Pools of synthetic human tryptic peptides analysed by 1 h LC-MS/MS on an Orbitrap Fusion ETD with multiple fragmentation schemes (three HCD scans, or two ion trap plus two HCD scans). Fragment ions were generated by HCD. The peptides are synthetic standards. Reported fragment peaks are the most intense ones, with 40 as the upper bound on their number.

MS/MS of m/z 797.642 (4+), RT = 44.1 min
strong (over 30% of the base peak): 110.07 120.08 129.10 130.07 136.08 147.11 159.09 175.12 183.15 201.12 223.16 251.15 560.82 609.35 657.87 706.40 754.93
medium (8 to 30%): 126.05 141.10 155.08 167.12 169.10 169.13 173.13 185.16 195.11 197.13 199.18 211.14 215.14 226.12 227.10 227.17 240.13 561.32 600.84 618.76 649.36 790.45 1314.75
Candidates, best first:
#1 HLSC[+57.0215]SHDGLDGGWWAPPPPPWAAGPLPRR (fairly confident)
Chemical formula: C146H207N43O37S; Explained intensity: 67%; Bonds covered: 9 of 28; Residues the ladder does not order: H1-L2, S3-G12, P20-R28
Peak assignments:
110.07 imm H
141.10 int(AP-28)
155.08 int(GP)
159.09 imm W
167.12 int(PP-28)
169.10 int(AP)
173.13 int(LS-28)
175.12 y1
183.15 int(PL-28)
195.11 int(PP)
201.12 int(LS)
211.14 int(PL)
223.16 a2
226.12 int(AGP)
251.15 b2
560.82 y10^2+
600.84 y11-17^2+
609.35 y11^2+
618.76 b12^2+
649.36 y12-17^2+
657.87 y12^2+
706.40 y13^2+
754.93 y14^2+
790.45 y15^2+
1314.75 y12